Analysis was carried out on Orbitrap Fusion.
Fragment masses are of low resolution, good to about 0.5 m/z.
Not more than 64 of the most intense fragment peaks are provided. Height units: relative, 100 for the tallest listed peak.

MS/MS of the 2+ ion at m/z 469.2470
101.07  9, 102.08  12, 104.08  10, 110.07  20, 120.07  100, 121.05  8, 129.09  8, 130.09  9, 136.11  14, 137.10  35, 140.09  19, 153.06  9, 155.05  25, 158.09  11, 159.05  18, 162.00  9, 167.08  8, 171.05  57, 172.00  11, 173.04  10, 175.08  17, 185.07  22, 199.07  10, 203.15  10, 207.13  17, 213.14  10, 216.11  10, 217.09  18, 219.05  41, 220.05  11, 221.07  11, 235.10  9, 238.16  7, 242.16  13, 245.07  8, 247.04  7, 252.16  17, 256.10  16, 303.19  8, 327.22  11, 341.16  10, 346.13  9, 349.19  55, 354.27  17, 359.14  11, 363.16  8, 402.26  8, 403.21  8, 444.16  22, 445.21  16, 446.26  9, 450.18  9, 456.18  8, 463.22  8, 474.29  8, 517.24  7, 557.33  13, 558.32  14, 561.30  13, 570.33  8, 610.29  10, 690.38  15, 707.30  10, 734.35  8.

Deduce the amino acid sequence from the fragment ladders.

Charge 2+ and m/z 469.2470 put the neutral mass of the precursor at 936.479 Da.

Starting from water plus a proton (19.018), the y series reads from the C-terminus:
y 155.05: +136.03 = a gap, left open
y 252.16: +97.11 = P
y 349.19: +97.03 = P
y 463.22: +114.03 = N
y 610.29: +147.07 = F
y 707.30: +97.01 = P
The whole peptide (MH+) lies 230.19 above the last y ion, matching a gap (could be D + D, or E + T, or M + V, in either order)

Combined: <gap 230.19>PFNPP<gap 136.03>. These steps give only the mass of each gap.

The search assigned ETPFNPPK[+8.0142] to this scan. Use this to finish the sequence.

230.19 Da is ET, whose residues add up to 230.090.
136.03 Da is K[+8.0142], whose residues add up to 136.109.
The whole peptide comes to 936.480 Da, against 936.479 measured.

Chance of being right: 99%
Peak assignments: 102.08 is a1+; 120.07 is Imm-F; 137.10 is y1-H2O+; 155.05 is y1+; 203.15 is a2+; 213.14 is b2-H2O+; 235.10 is y2-NH3+; 252.16 is y2+; 349.19 is y3+; 354.27 is y6++; 463.22 is y4+; 610.29 is y5+; 707.30 is y6+